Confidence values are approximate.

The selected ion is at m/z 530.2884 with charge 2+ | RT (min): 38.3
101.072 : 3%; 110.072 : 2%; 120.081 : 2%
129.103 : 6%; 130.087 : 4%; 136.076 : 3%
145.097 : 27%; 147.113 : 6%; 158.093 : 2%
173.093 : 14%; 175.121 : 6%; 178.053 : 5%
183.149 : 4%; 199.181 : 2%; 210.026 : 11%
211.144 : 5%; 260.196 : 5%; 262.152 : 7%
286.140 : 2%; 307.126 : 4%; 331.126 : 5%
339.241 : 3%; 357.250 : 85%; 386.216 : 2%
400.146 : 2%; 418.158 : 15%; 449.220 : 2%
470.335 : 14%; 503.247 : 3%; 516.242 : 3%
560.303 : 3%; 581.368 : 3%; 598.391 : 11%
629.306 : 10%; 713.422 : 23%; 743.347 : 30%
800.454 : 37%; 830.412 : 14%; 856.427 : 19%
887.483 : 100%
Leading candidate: TASSDQLPLK
Probability: 0.99
Lower-ranked matches: none found
Modified residues: none; Theoretical neutral mass: 1058.5608 Da; Intensity explained: 74%; Backbone bonds with an ion: 8 of 9; Protein: NADH:ubiquinone reductase (non-electrogenic) (CHLRE_16g691552v5, A0A2K3CWA6); Organism: Chlamydomonas reinhardtii; Order not fixed by the main ion series: T1-A2
Identified fragments:
101.072 : 3% "immonium Q"; 110.072 : 2% "unassigned"; 120.081 : 2% "unassigned"
129.103 : 6% "y1-H2O"; 130.087 : 4% "y1-NH3"; 136.076 : 3% "unassigned"
145.097 : 27% "a2"; 147.113 : 6% "y1"; 158.093 : 2% "unassigned"
173.093 : 14% "b2"; 175.121 : 6% "unassigned"; 178.053 : 5% "unassigned"
183.149 : 4% "internal LP-CO"; 199.181 : 2% "unassigned"; 210.026 : 11% "unassigned"
211.144 : 5% "internal LP"; 260.196 : 5% "y2"; 262.152 : 7% "unassigned"
286.140 : 2% "unassigned"; 307.126 : 4% "unassigned"; 331.126 : 5% "internal SDQ"
339.241 : 3% "y3-H2O"; 357.250 : 85% "y3"; 386.216 : 2% "unassigned"
400.146 : 2% "unassigned"; 418.158 : 15% "internal SSDQ"; 449.220 : 2% "unassigned"
470.335 : 14% "y4"; 503.247 : 3% "unassigned"; 516.242 : 3% "unassigned"
560.303 : 3% "unassigned"; 581.368 : 3% "y5-NH3"; 598.391 : 11% "y5"
629.306 : 10% "unassigned"; 713.422 : 23% "y6"; 743.347 : 30% "unassigned"
800.454 : 37% "y7"; 830.412 : 14% "unassigned"; 856.427 : 19% "unassigned"
887.483 : 100% "y8"

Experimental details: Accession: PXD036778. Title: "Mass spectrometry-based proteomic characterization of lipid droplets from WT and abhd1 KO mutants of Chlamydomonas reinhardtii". Sample source (organism): Chlamydomonas reinhardtii. Experimental condition: material: isolated lipid droplets; treatment: nitrogen starvation; genotype: abhd1-2 knockout. Digestion of the proteins employed trypsin. The mass spectrometer used for acquisition was Q Exactive HF.